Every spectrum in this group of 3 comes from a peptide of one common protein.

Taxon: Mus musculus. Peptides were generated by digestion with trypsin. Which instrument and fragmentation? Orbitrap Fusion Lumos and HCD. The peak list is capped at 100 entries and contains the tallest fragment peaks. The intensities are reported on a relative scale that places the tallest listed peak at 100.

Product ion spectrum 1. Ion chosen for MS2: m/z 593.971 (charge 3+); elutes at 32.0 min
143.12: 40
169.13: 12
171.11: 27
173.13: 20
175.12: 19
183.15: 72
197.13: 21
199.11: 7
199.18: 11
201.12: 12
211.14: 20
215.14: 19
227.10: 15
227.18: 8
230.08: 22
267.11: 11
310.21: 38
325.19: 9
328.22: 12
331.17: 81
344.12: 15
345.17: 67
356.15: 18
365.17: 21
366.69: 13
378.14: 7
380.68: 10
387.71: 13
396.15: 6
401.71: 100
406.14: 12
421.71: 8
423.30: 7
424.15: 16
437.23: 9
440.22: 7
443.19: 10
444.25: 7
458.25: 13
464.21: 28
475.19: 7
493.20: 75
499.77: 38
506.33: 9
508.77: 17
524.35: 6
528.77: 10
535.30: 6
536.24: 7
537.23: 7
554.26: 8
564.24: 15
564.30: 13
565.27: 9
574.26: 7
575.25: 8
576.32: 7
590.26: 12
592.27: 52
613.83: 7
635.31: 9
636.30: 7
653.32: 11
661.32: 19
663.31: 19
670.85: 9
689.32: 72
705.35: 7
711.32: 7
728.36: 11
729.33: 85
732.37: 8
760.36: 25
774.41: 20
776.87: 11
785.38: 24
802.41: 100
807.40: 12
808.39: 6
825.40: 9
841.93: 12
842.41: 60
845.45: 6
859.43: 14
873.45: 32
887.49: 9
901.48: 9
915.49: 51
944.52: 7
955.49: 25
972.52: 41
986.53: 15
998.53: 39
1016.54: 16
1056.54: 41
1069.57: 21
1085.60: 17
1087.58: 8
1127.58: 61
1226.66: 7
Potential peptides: {"PLNDNVATLLHQSSDR": "firm"}
Fragment matches: [(175.12, "y1"), (464.21, "y4"), (592.27, "y5"), (729.33, "y6"), (365.17, "y6++"), (842.41, "y7"), (421.71, "y7++"), (955.49, "y8"), (1056.54, "y9"), (528.77, "y9++"), (1127.58, "y10"), (564.30, "y10++"), (1226.66, "y11"), (613.83, "y11++"), (670.85, "y12++"), (728.36, "y13++"), (785.38, "y14++"), (841.93, "y15++"), (211.14, "b2"), (325.19, "b3"), (440.22, "b4"), (554.26, "b5"), (653.32, "b6"), (825.40, "b8"), (574.26, "y5-H2O"), (575.25, "y5-NH3"), (711.32, "y6-H2O"), (776.87, "y14-NH3++"), (536.24, "b5-H2O"), (537.23, "b5-NH3"), (635.31, "b6-H2O"), (636.30, "b6-NH3"), (807.40, "b8-H2O"), (808.39, "b8-NH3"), (183.15, "a2"), (310.21, "int(TLL-H2O)"), (328.22, "int(TLL)"), (344.12, "int(NDN)"), (443.19, "int(NDNV)")]

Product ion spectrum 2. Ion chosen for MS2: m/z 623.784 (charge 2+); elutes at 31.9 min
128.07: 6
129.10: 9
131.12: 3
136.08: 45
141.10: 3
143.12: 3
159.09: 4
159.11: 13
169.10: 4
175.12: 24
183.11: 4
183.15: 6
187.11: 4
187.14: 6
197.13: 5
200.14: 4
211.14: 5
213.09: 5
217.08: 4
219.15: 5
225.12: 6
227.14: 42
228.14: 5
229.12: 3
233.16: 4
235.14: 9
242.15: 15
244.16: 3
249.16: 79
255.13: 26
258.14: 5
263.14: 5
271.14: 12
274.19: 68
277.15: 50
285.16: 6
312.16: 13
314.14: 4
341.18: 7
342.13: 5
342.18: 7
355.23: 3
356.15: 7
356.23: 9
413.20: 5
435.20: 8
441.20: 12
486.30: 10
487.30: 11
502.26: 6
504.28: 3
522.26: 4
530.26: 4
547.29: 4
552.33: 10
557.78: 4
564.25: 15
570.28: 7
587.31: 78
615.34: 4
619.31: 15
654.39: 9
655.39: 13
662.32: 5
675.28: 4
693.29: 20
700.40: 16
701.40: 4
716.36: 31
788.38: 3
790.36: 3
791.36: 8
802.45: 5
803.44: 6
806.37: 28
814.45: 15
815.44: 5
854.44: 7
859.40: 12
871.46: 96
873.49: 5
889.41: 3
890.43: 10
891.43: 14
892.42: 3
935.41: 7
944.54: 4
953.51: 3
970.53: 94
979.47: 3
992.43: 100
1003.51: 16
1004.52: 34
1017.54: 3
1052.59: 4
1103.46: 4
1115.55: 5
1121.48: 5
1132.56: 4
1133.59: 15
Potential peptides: {"(+26)-VEGELEEMER": "good"}
Fragment matches: [(175.12, "y1"), (435.20, "y3"), (564.25, "y4"), (693.29, "y5"), (806.37, "y6"), (935.41, "y7"), (992.43, "y8"), (1121.48, "y9"), (255.13, "b2"), (312.16, "b3"), (441.20, "b4"), (675.28, "y5-H2O"), (1103.46, "y9-H2O"), (227.14, "a2"), (413.20, "a4")]

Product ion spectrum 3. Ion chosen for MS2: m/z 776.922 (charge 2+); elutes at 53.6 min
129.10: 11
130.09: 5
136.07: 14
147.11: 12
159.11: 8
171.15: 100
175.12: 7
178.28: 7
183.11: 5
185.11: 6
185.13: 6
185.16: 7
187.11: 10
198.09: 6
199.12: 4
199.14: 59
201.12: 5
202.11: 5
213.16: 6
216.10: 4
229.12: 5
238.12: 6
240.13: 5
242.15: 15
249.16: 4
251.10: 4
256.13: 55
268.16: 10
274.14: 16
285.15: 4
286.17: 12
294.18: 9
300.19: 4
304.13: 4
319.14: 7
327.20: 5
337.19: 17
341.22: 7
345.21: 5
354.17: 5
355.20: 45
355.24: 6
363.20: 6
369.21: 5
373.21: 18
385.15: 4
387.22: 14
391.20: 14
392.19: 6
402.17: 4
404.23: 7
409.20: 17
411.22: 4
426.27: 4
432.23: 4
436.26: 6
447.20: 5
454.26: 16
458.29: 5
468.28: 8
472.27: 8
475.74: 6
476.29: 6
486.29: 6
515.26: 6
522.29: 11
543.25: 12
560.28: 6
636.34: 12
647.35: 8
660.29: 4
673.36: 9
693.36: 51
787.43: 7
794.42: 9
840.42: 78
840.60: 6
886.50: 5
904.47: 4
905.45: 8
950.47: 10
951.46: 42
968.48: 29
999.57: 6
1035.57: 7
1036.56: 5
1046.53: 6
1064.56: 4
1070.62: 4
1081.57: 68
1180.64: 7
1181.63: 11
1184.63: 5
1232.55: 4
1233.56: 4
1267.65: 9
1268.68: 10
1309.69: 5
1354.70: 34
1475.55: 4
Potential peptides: {"VVSSVLQFGNIS(fo)FK": "good"}
Fragment matches: [(147.11, "y1"), (294.18, "y2"), (409.20, "y3"), (522.29, "y4"), (636.34, "y5"), (693.36, "y6"), (840.42, "y7"), (968.48, "y8"), (1081.57, "y9"), (1180.64, "y10"), (1267.65, "y11"), (1354.70, "y12"), (199.14, "b2"), (286.17, "b3"), (373.21, "b4"), (472.27, "b5"), (129.10, "y1-H2O"), (130.09, "y1-NH3"), (391.20, "y3-H2O"), (950.47, "y8-H2O"), (951.46, "y8-NH3"), (475.74, "y8-H2O++"), (1064.56, "y9-NH3"), (268.16, "b3-H2O"), (355.20, "b4-H2O"), (454.26, "b5-H2O"), (171.15, "a2"), (345.21, "a4"), (159.11, "int(VS-CO)"), (185.16, "int(VL-CO)"), (187.11, "int(VS)"), (201.12, "int(IS(fo)-CO)"), (213.16, "int(VL)"), (229.12, "int(IS(fo))"), (242.15, "int(LQ)"), (256.13, "int(VSS-H2O)"), (274.14, "int(VSS)"), (285.15, "int(GNI)"), (300.19, "int(SVL)"), (319.14, "int(FGN)"), (341.22, "int(VLQ)"), (387.22, "int(SSVL)"), (447.20, "int(QFGN)")]

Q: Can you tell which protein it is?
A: Myosin-10 (Myh10, Q61879).